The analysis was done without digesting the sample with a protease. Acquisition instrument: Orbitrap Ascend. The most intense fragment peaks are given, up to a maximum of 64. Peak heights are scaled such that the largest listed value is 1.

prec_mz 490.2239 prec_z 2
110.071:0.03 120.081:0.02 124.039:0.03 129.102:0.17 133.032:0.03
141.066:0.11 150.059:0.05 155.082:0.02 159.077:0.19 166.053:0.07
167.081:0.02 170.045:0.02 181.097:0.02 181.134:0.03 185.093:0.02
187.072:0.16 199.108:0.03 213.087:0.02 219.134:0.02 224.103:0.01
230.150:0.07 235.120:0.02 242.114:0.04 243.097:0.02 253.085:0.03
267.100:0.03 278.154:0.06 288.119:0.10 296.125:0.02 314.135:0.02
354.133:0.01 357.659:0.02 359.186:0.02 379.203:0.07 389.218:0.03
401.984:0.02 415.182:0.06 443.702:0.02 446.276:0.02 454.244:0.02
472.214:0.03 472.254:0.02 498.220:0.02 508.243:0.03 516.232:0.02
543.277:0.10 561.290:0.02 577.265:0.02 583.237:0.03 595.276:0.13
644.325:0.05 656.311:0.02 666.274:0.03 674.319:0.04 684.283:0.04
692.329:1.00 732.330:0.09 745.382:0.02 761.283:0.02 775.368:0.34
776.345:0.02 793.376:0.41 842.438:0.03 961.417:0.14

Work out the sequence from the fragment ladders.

From precursor m/z 490.2239 and charge 2+, the neutral mass comes to 978.433 Da.

y ions read from the C-terminal end; the starting point is water plus a proton (19.018):
y1 150.059: +131.041 = M
y2 278.154: +128.095 = K
y3 379.203: +101.049 = T
y4 508.243: +129.040 = E
y5 595.276: +87.033 = S
y6 692.329: +97.053 = P
y7 793.376: +101.047 = T
Subtract the last y ion from the whole peptide (MH+): 186.06 = a gap (could be W, or A + D, or E + G, in either order)

b ladder, starting at 1.007 for a proton, read from the N-terminus:
b? 187.072: +186.065 = a gap (could be W, or A + D, or E + G, in either order)
b? 288.119: +101.047 = T

Result: <gap 186.065>TPSETKM, incomplete where a mass is shown.

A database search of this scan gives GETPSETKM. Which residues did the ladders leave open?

The gap of 186.065 is GE, calculated 186.064.
Calculated mass 978.433 Da; observed 978.433 Da.

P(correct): 0.99
Peaks accounted for: 150.059 y1, 159.077 a2, 167.081 internal PS-H2O, 181.097 internal TP-H2O, 185.093 internal PS, 187.072 b2, 199.108 internal TP, 230.150 internal TK, 278.154 y2, 288.119 b3, 296.125 internal PSE-H2O, 314.135 internal PSE, 379.203 y3, 415.182 internal ETPS, 508.243 y4, 543.277 internal PSETK, 577.265 y5-H2O, 583.237 b6-H2O, 595.276 y5, 674.319 y6-H2O, 684.283 b7-H2O, 692.329 y6, 775.368 y7-H2O, 776.345 y7-NH3, 793.376 y7